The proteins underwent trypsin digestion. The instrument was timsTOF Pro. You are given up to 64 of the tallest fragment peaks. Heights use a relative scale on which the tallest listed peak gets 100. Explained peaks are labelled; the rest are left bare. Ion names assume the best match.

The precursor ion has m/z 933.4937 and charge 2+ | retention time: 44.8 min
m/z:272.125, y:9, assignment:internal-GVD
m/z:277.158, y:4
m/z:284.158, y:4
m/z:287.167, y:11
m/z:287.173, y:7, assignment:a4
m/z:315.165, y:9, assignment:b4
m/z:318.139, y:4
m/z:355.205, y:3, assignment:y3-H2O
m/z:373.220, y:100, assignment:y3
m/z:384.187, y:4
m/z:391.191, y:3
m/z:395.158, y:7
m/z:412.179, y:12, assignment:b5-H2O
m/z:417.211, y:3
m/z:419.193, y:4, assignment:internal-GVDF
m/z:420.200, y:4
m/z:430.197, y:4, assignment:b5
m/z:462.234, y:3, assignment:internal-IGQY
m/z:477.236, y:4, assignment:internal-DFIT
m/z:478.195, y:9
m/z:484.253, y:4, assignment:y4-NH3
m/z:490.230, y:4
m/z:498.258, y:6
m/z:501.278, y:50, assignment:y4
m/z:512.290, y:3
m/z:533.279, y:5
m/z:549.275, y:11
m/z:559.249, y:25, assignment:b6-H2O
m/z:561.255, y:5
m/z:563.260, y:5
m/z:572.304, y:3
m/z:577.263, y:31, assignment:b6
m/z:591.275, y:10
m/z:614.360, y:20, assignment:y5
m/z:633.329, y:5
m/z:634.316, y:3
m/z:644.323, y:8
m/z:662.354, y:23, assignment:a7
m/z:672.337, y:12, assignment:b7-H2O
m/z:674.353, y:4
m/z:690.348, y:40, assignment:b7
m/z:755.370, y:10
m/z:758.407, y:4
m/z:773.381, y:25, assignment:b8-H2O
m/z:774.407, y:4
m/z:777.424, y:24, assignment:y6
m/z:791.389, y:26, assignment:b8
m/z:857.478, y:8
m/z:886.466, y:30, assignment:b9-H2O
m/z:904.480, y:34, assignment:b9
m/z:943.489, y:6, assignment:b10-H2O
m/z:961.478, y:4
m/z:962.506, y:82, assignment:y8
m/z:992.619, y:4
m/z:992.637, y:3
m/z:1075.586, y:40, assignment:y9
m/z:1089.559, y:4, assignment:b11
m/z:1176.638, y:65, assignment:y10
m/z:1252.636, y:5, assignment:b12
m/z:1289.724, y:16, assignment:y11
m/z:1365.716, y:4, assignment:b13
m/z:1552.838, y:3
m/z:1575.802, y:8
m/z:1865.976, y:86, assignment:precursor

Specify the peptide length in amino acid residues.
It has 17 residues.

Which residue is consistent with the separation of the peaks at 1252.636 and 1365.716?
Between the peaks lies a gap of 113.080, matching leucine or isoleucine (L/I), for which the residue mass is 113.084.

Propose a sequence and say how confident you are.
  SAGVDFITIGQYLQPTR (prob. 0.99)

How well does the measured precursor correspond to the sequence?
Compared with the calculated m/z (933.4914), the error amounts to +2.4 ppm.

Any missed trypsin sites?
None were missed.

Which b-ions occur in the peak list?
b4, b5, b6, b7, b8, b9, b11, b12 and b13.

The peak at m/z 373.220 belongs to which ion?
m/z: 373.220 | Ion: y3 | Description: the last 3 residues (PTR), charge 1+